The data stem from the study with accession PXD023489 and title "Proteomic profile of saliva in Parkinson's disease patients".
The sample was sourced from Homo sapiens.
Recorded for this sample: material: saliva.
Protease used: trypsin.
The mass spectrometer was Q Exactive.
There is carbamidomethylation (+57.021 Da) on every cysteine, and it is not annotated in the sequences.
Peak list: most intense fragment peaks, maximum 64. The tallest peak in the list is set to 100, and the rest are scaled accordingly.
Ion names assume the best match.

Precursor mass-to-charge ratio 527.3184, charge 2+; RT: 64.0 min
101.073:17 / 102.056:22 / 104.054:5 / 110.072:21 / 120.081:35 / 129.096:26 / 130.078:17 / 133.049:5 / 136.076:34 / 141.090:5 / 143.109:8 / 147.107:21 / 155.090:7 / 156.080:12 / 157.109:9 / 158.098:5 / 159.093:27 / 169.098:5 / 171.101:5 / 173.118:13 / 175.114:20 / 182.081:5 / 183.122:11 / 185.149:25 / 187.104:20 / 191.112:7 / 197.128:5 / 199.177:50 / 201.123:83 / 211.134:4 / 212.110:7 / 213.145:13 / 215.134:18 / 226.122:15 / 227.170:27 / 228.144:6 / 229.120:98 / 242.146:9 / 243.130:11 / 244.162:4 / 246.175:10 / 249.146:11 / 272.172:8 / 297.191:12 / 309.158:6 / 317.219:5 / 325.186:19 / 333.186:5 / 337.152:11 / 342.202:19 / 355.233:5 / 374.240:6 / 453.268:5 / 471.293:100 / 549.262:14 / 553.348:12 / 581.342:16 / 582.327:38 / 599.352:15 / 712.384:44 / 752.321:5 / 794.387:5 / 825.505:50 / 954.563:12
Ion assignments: 317.219 [y3], 374.240 [y4], 471.293 [y5], 599.352 [y6], 954.563 [y9], 229.120 [b2], 342.202 [b3], 582.327 [y6-NH3], 201.123 [a2], 325.186 [int PGAV], 355.233 [int LIQ], 102.056 [E immonium]
Potential peptides:
1. VELIQPGAVK - 0.99
Mass error: -0.7 ppm
From protein: Complement C3 (C3, P01024)
Organism: Homo sapiens
Neutral mass: 1052.622 Da